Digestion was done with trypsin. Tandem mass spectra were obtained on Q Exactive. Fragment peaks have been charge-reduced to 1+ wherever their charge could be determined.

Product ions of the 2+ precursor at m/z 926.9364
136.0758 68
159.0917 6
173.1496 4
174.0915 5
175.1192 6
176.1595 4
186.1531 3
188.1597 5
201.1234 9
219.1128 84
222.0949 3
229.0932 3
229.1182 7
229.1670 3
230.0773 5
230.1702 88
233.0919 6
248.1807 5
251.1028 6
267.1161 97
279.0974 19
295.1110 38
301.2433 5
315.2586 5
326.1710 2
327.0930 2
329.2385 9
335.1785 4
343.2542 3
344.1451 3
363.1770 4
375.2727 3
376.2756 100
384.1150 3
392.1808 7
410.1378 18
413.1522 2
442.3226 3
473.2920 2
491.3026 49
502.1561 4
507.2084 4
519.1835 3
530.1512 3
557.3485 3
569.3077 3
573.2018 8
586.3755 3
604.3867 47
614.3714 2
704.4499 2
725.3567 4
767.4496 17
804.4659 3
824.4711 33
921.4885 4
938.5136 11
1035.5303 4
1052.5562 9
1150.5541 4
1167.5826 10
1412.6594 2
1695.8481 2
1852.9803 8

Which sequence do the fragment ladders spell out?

Precursor neutral mass is 1851.858 Da (m/z 926.9364, charge state 2+).

With water plus a proton (19.018) as the starting point, the y ladder from the C-terminus reads:
y1 376.2756: +357.2578 = K(+229.16)
y2 491.3026: +115.0270 = D
y3 604.3867: +113.0841 = L/I
y4 767.4496: +163.0629 = Y
y5 824.4711: +57.0215 = G
y6 938.5136: +114.0425 = N
y7 1052.5562: +114.0426 = N
y8 1167.5826: +115.0264 = D
Spacing between the final y ion and MH+: 685.28 = an unresolved gap

Reading from the N-terminal end, the b series starts at a proton (1.007):
b2 295.1110: +294.1037 = a gap that could be F + M(+15.99), or M + Y
b4 573.2018: +278.0908 = a gap that could be D + Y, or F + M, or M + M(+15.99)

From b 573.2018, y 1167.5826 and the neutral mass: 113.09 = L/I

Sequence with mass gaps: [294.1037][278.0908]LDNNGYLDK[TMT6plex]. Read L as L or I.

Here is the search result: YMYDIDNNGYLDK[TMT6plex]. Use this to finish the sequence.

294.1037 = YM (calculated 294.104)
278.0908 = YD (calculated 278.090)
Its calculated mass is 1851.855 Da, and the precursor gives 1851.858.

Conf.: 98%
Marked peaks: y1 (376.28), a2 (267.12), tag ion (230.17), immonium Y (136.08), y2 (491.30), y3 (604.39), b2 (295.11), y5 (824.47), int. YD (279.10), int. MYD (410.14), y4 (767.45), y6 (938.51), y8 (1167.58), y7 (1052.56), int. DI-CO (201.12), b4 (573.20), int. DI (229.12), int. YDI (392.18), int. YD-CO (251.10), int. DN (230.08), int. YDID (507.21), y7-NH3 (1035.53), y8-NH3 (1150.55), y6-NH3 (921.49), int. DID (344.15), int. NN (229.09), y3-H2O (586.38), y2-H2O (473.29)